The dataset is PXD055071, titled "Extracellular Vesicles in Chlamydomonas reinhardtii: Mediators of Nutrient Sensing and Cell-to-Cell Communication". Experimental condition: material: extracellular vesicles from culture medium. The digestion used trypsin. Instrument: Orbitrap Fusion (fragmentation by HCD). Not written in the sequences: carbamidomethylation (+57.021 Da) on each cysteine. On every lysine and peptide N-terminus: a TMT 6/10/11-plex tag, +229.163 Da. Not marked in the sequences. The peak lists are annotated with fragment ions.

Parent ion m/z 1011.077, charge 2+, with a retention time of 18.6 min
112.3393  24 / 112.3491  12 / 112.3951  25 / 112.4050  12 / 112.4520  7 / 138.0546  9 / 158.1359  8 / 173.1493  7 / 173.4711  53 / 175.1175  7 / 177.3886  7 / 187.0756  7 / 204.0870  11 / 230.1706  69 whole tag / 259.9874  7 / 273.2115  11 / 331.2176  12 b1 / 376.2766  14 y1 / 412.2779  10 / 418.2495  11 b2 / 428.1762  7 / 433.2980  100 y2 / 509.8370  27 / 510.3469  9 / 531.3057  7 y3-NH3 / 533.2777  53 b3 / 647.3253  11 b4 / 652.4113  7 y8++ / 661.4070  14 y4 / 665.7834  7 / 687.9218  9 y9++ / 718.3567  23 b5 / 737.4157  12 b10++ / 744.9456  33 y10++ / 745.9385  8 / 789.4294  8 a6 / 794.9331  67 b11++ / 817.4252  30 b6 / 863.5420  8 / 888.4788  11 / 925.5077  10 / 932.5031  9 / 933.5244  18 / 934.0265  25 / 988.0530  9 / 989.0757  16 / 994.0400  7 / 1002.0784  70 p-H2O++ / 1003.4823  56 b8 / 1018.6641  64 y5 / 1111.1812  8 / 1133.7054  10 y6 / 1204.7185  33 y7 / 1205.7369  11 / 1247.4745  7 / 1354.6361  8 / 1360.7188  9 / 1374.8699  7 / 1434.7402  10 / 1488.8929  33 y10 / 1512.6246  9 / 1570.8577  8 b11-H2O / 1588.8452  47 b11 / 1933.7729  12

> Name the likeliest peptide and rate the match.
1. TSDNAVADKIDGK	99%

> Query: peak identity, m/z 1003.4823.
What appears at m/z 1003.4823 is b8, namely the first 8 residues (TSDNAVAD), charge 1+.

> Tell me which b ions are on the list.
b1, b2, b3, b4, b5, b6, b8, b10 and b11.

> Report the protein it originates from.
Flagellar associated protein (CHLRE_02g081050v5, A0A2K3E0J7), residues 165 to 177.